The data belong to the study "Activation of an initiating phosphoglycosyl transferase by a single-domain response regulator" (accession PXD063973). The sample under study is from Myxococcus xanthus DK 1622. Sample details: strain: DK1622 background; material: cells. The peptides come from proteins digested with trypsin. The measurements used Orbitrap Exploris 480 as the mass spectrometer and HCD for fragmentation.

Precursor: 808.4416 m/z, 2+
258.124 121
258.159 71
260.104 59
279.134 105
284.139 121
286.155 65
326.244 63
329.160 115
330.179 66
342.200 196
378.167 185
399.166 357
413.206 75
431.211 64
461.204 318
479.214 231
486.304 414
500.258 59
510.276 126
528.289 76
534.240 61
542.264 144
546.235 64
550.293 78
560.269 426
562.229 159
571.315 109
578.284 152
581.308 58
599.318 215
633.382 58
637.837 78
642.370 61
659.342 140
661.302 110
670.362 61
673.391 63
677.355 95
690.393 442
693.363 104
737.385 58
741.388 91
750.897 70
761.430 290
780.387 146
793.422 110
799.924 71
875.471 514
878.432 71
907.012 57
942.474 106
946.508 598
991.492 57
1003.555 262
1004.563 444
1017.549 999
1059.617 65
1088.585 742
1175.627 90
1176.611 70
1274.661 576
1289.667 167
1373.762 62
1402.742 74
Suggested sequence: ELVWAAANAGFPTLR 0.90
Calculated monoisotopic mass: 1614.8518 Da | Mass error: +10.4 ppm | Matched intensity: 52% | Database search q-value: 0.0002 | Source protein: Serine aminopeptidase S33 domain-containing protein (MXAN_3284, Q1D790) | Protein positions: 54-68 | Observed mass: 1614.869 Da | Residues whose order the peaks leave open: E1-V3, G10-F11, P12-R15
Assigned peaks:
- 486.304: y_4
- 690.393: y_6
- 761.430: y_7
- 875.471: y_8
- 946.508: y_9
- 1017.549: y_10
- 1088.585: y_11
- 1274.661: y_12
- 637.837: y_12 2+
- 342.200: b_3
- 528.289: b_4
- 599.318: b_5
- 670.362: b_6
- 741.388: b_7
- 510.276: b_4-H2O
- 581.308: b_5-H2O
- 799.924: p-NH3 2+
- 258.124: internal-WA
- 258.159: internal-VW-CO
- 286.155: internal-VW
- 329.160: internal-WAA